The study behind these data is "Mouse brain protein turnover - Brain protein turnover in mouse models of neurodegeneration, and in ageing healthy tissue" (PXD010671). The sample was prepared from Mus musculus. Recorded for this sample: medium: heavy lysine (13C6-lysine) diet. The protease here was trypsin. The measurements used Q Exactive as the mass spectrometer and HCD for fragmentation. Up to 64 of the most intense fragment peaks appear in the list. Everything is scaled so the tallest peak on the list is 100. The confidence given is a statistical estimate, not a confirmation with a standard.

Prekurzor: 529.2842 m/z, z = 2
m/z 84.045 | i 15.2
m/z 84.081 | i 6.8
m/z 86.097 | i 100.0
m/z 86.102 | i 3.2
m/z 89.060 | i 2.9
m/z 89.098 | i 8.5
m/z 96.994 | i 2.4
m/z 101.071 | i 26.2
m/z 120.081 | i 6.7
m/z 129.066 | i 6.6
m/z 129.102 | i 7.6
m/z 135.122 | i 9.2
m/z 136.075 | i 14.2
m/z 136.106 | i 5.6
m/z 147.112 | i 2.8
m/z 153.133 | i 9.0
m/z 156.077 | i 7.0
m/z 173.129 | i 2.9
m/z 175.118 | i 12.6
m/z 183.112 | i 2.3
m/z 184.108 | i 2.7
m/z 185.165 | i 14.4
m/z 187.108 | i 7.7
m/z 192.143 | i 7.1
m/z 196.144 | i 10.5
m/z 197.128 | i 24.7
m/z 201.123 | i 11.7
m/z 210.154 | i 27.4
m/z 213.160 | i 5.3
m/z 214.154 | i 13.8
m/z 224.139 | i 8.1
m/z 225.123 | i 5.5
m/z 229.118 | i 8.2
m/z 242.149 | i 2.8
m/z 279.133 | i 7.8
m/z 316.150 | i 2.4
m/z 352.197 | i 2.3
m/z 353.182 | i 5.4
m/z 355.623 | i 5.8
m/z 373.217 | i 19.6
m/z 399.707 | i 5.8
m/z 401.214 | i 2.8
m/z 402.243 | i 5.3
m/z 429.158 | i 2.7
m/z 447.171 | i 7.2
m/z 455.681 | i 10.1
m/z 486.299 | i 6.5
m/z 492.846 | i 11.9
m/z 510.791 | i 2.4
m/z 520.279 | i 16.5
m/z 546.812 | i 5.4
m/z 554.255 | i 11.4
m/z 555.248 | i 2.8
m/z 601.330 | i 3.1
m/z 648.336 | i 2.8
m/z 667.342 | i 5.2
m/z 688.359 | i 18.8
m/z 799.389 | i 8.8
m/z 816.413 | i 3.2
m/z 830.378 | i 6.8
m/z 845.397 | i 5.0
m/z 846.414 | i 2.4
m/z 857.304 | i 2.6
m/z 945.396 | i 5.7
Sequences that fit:
#1 QLQSDLYGK[+6.0201] | firm, 99%
PTMs: a heavy SILAC label on K9 | Precursor error: -0.8 ppm | Share of listed intensity explained: 63% | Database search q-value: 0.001 | Taxon: Mus musculus | Neutral mass: 1056.554 Da | Order not shown by the fragments: Q1-L2
Identified fragments:
84.045,imm(Q-NH3)
86.097,imm(L/I)
101.071,a1
135.122,y1-H2O
136.075,imm(Y)
136.106,y1-NH3
153.133,y1
192.143,y2-H2O
201.123,int(DL-CO)
210.154,y2
214.154,a2
224.139,b2-H2O
225.123,b2-NH3
229.118,int(DL)
242.149,b2
316.150,int(SDL)
352.197,b3-H2O
353.182,b3-NH3
373.217,y3
399.707,y7-H2O 2+
486.299,y4
520.279,prec-H2O 2+
554.255,b5-H2O
555.248,b5-NH3
601.330,y5
667.342,b6-H2O
688.359,y6
799.389,y7-NH3
816.413,y7